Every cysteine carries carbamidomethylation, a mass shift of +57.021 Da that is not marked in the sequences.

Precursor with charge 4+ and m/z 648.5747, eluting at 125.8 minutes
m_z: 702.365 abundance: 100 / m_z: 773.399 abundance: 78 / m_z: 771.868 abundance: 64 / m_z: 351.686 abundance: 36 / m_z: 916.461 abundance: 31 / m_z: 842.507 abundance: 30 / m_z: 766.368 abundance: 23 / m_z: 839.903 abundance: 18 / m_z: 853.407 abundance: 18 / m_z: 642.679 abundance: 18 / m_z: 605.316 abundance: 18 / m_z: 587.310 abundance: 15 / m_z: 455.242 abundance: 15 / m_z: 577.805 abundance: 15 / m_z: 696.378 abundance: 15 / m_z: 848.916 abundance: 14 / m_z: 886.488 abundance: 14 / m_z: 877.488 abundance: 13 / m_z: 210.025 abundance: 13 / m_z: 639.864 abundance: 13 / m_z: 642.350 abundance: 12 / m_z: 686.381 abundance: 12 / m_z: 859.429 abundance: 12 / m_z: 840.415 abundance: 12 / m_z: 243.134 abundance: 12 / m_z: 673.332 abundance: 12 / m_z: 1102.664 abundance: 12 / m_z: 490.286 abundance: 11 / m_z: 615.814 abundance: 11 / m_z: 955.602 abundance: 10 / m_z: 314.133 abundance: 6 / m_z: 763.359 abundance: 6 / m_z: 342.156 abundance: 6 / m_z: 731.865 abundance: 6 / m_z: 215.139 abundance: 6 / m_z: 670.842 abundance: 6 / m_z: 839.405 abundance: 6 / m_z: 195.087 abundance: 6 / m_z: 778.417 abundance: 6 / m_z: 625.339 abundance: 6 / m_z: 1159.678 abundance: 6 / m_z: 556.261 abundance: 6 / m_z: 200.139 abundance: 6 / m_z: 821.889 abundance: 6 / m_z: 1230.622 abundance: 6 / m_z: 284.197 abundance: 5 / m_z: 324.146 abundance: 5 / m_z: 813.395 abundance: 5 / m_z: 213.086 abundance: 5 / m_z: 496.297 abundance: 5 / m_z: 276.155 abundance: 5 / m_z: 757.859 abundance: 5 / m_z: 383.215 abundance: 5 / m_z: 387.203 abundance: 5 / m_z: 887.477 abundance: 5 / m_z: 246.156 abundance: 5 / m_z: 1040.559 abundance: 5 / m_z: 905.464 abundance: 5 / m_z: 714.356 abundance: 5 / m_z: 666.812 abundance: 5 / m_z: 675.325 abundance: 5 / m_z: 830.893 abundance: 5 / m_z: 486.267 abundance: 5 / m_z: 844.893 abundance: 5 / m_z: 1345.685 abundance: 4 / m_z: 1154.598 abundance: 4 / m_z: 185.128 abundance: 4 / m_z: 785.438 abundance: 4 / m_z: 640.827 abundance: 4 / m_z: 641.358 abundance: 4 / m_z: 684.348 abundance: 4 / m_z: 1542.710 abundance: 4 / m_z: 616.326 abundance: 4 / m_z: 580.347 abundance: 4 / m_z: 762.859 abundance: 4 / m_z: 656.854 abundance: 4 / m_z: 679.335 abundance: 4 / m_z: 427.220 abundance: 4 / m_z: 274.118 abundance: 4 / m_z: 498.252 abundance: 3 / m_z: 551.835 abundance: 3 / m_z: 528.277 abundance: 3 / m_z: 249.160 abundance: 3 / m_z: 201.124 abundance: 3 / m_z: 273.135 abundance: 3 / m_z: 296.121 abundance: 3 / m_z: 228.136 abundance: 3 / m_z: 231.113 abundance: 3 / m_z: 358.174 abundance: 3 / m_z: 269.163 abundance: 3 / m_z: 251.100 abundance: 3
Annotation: 702.365 is y6; 773.399 is y7; 771.868 is b13²⁺; 351.686 is y6²⁺; 853.407 is b14²⁺; 605.316 is y5; 587.310 is y5-H2O; 577.805 is b10²⁺; 886.488 is y8; 877.488 is b8; 243.134 is internal-LE; 490.286 is y4; 314.133 is internal-PDT; 763.359 is b13-NH3²⁺; 215.139 is internal-TL; 670.842 is b11²⁺; 778.417 is b7; 556.261 is internal-PDTLE; 213.086 is internal-PD; 276.155 is y2; 387.203 is y7²⁺; 1040.559 is b9; 714.356 is b12²⁺; 844.893 is b14-NH3²⁺; 1154.598 is b10; 185.128 is internal-IA; 641.358 is b6; 684.348 is y6-H2O; 1542.710 is b13; 762.859 is b13-H2O²⁺; 427.220 is internal-PDTL; 274.118 is internal-WS; 528.277 is b5; 296.121 is internal-PDT-H2O; 358.174 is internal-DNK
Match: ADNKVLHVYNWSDYIAPDTLEK
Confidence: high
Formula: C118H175N29O37
Explained intensity: 52%
Protein match: Putrescine-binding periplasmic protein SpuD (spuD, Q9I6J1)
Position in protein: 25-46
Species: Pseudomonas aeruginosa
Stretches of unproven order: A1-V5, T19-L20, E21-K22

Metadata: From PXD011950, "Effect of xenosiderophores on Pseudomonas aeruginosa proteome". Source species: Pseudomonas aeruginosa PAO1. The digesting enzyme was trypsin. The experiment used Q Exactive as its mass spectrometer.